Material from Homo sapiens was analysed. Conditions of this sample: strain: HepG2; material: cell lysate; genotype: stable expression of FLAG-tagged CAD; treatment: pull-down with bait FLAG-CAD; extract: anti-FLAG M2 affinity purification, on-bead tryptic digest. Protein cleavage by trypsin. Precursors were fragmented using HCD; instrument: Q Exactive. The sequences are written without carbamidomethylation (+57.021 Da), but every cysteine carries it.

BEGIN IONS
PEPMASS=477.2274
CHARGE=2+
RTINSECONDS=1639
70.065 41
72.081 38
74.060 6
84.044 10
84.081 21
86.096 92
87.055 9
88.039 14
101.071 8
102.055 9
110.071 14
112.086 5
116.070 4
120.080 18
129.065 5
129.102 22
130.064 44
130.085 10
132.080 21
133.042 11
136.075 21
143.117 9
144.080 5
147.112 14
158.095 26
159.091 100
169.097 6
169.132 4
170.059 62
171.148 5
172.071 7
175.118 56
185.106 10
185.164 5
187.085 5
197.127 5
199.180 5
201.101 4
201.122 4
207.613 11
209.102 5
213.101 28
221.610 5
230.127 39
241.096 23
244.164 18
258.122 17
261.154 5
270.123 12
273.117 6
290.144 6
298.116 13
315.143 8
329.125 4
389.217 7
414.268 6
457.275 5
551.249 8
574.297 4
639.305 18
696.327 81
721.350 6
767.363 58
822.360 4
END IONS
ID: WAGYSVDR, very strong
Monoisotopic mass: 952.4403 Da
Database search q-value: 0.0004
Protein match: Multifunctional protein CAD (CAD, P27708)
Species: Homo sapiens
Neutral mass: 952.440 Da
Peptide ends: one end was not made by the enzyme
Ion assignments: y1+ 175.118, y2+ 290.144, y5+ 639.305, y6+ 696.327, y7+ 767.363, b2+ 258.122, b3+ 315.143, y2-NH3+ 273.117, a2+ 230.127, int AG-CO 101.071, int AG 129.065, V immonium 72.081, D immonium 88.039, R-NH3 immonium 112.086, Y immonium 136.075, W immonium 159.091